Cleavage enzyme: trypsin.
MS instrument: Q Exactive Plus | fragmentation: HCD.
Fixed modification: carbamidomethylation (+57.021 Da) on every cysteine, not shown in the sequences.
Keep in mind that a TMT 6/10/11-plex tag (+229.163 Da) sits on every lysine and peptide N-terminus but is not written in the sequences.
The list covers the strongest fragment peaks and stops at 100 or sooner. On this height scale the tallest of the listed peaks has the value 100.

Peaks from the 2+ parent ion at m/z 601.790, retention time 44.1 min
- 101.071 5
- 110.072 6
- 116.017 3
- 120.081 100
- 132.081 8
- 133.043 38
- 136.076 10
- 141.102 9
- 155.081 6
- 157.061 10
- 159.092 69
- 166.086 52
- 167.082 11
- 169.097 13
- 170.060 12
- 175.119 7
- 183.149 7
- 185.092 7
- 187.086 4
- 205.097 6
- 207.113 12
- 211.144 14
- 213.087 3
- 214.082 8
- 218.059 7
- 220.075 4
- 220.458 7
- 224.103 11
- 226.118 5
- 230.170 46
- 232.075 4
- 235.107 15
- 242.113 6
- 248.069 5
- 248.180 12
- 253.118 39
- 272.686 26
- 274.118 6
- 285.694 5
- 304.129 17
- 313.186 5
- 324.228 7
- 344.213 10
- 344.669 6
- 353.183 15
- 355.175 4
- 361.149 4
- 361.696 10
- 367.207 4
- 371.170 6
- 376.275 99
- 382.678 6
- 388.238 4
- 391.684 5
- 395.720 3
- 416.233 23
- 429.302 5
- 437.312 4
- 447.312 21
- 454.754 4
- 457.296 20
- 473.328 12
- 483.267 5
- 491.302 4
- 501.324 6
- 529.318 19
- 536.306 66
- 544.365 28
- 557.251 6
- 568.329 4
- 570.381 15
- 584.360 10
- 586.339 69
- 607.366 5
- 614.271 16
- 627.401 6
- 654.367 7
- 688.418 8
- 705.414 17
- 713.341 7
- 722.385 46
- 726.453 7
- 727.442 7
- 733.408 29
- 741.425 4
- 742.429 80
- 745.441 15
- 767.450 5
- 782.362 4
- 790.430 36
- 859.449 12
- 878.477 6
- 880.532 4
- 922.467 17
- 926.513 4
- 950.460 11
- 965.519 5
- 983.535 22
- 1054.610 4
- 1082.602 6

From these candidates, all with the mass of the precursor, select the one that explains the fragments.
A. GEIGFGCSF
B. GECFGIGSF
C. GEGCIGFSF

Candidate A: GEIGFGCSF. Number of matched b and y ions: 8 for A, 4 for B and 4 for C.

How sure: almost certain
Fragment annotation: 120.081 = immonium F, 586.339 = b4, 166.086 = y1, 230.170 = cleaved tag, 253.118 = y2, 133.043 = immonium C(cam), 790.430 = b6, 733.408 = b5, 416.233 = b2, 529.318 = b3, 705.414 = a5, 922.467 = a7, 235.107 = y2-H2O, 950.460 = b7, 501.324 = a3, 568.329 = b4-H2O, 388.238 = a2